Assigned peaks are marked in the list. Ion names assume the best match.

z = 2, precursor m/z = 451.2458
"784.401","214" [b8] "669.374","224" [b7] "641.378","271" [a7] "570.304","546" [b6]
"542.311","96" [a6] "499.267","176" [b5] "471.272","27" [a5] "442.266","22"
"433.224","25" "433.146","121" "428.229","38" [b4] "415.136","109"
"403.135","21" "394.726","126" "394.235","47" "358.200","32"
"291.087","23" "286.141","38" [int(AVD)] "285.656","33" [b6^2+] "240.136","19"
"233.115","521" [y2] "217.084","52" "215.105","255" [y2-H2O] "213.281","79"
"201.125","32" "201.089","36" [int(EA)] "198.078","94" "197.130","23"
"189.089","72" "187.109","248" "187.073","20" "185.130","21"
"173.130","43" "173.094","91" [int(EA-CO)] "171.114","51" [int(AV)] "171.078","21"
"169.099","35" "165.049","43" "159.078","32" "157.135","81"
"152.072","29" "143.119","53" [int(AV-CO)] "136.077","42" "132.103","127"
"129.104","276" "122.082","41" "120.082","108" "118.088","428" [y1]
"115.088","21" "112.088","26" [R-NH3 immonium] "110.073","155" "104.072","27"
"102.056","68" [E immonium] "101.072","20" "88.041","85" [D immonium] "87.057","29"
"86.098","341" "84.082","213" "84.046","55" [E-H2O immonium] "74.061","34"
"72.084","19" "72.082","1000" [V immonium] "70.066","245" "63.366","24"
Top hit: REAAAAVDV (99%)
Molecular formula: C37H64N12O14 | Theoretical neutral mass: 900.4665 Da | Precursor mass error: +11.7 ppm | Matched intensity: 58% | Cleavages seen: 5 of 8 | Observed mass: 900.477 Da | Residues whose order the peaks leave open: R1-A4

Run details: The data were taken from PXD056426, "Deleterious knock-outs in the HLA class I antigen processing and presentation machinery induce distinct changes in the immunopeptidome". Source species: Homo sapiens. Sample details: strain: HAP1; material: cultured cells; extract: HLA class I immunopeptides (W6/32 immunoprecipitation). Digestion: none; peptides measured without protease treatment. For these measurements the instrument was Q Exactive HF and fragmentation was done by HCD.